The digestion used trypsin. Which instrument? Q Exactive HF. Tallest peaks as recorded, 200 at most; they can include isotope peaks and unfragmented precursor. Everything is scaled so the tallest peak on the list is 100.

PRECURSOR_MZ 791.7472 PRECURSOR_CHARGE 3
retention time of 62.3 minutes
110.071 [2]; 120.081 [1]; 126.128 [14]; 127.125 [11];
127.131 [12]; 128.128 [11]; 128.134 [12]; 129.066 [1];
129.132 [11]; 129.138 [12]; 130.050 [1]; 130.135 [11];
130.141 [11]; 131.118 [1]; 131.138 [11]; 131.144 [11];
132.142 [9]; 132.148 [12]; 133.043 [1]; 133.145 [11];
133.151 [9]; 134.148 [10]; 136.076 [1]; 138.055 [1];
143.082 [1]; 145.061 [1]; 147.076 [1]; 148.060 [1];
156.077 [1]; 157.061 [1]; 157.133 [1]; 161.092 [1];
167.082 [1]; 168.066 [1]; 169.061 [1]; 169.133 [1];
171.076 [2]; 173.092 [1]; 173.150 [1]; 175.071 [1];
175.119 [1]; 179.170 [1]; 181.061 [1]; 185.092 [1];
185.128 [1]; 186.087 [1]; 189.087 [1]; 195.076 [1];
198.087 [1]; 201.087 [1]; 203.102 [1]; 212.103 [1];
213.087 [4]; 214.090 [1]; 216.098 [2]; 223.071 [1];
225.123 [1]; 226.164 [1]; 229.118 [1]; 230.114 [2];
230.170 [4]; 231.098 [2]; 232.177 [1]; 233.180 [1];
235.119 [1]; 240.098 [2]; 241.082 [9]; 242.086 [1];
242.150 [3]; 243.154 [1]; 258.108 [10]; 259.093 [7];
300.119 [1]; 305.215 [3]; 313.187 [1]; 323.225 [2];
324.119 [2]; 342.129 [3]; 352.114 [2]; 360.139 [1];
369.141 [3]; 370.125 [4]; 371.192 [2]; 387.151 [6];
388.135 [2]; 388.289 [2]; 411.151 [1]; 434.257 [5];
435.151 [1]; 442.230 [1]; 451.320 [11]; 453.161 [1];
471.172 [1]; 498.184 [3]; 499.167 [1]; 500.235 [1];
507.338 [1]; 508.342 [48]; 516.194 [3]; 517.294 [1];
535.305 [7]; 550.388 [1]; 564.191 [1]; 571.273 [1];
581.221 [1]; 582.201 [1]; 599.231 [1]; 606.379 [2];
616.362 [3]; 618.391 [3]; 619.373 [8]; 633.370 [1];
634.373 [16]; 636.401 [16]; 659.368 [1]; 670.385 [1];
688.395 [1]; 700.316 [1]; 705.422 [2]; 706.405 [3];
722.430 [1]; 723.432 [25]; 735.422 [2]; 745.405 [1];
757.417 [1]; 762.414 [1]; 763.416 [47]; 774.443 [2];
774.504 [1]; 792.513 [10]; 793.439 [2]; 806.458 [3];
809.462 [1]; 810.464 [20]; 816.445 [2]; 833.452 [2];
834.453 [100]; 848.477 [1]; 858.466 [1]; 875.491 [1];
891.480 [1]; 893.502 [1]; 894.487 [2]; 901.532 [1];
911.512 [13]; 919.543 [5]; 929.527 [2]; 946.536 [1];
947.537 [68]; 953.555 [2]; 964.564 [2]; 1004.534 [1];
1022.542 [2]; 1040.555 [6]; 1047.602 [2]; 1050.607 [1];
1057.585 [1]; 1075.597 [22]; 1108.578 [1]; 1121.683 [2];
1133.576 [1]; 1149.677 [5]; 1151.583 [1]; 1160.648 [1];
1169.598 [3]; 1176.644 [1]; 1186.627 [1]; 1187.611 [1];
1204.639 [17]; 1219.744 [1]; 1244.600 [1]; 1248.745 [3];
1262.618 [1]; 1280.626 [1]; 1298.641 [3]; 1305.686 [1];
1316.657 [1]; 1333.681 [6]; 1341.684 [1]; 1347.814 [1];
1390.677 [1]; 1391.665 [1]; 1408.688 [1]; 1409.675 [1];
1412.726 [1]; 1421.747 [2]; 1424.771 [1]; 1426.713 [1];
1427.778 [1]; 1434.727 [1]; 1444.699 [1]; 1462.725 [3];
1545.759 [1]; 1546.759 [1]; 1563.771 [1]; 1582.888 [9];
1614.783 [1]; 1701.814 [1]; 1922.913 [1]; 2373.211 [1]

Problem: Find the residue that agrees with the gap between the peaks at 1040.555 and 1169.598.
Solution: Subtraction gives 129.043, which matches the residue mass of glutamate (E) (129.043).

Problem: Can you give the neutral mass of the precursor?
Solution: First m/z − 1.00728, then × 3: 2372.220 Da.

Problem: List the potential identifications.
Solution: [TMTpro]-ETVEAIQEEETSSQGK[TMTpro]
Confidence: 99%

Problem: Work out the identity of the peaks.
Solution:
reporter 126.128
reporter 127.125
reporter 127.131
reporter 128.128
reporter 128.134
reporter 129.132
reporter 129.138
reporter 130.135
reporter 130.141
reporter 131.138
reporter 131.144
reporter 132.142
reporter 132.148
reporter 133.145
reporter 133.151
reporter 134.148
SS-CO internal 147.076
SS-H2O internal 157.061
AI-CO internal 157.133
TS-CO internal 161.092
TS-H2O internal 171.076
EA-CO internal 173.092
SS internal 175.071
AI internal 185.128
QG internal 186.087
TS internal 189.087
SQ-H2O internal 198.087
EA internal 201.087
ET-CO internal 203.102
ET-H2O internal 213.087
ET-H2O internal isotope 214.090
SQ internal 216.098
y1++ 226.164
VE internal 229.118
QE-CO internal 230.114
ET internal 231.098
QE-H2O internal 240.098
EE-H2O internal 241.082
EE-H2O internal isotope 242.086
IQ internal 242.150
IQ internal isotope 243.154
QE internal 258.108
EE internal 259.093
cleaved tag 305.215
AIQ internal 313.187
EET-H2O internal 342.129
EET internal 360.139
QEE-H2O internal 369.141
EEE-H2O internal 370.125
IQE internal 371.192
QEE internal 387.151
EEE internal 388.135
b1 434.257
EAIQ internal 442.230
y1 451.320
IQEE internal 500.235
y2 508.342
QEEE internal 516.194
b2-H2O 517.294
b2 535.305
a3 606.379
b3-H2O 616.362
y3-H2O 618.391
y3-NH3 619.373
b3 634.373
y3 636.401
y4-H2O 705.422
y4-NH3 706.405
y4 723.432
a4 735.422
b4-H2O 745.405
b4 763.416
y5-NH3 793.439
a5 806.458
y5 810.464
b5-H2O 816.445
b5 834.453
y6-H2O 893.502
y6-NH3 894.487
y6 911.512
a6 919.543
b6-H2O 929.527
b6 947.537
y7-H2O 1022.542
y7 1040.555
a7 1047.602
b7-H2O 1057.585
b7 1075.597
y8-H2O 1151.583
y8 1169.598
a8 1176.644
b8-H2O 1186.627
b8-NH3 1187.611
b8 1204.639
y9-H2O 1280.626
y9 1298.641
a9 1305.686
b9-NH3 1316.657
b9 1333.681
y10-H2O 1408.688
y10-NH3 1409.675
a10 1434.727
b10 1462.725
b11-H2O 1545.759
b11-H2O isotope 1546.759
b11 1563.771
b15 1922.913

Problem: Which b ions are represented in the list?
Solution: b1, b2, b3, b4, b5, b6, b7, b8, b9, b10, b11 and b15.

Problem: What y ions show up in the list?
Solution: y1, y2, y3, y4, y5, y6, y7, y8 and y9.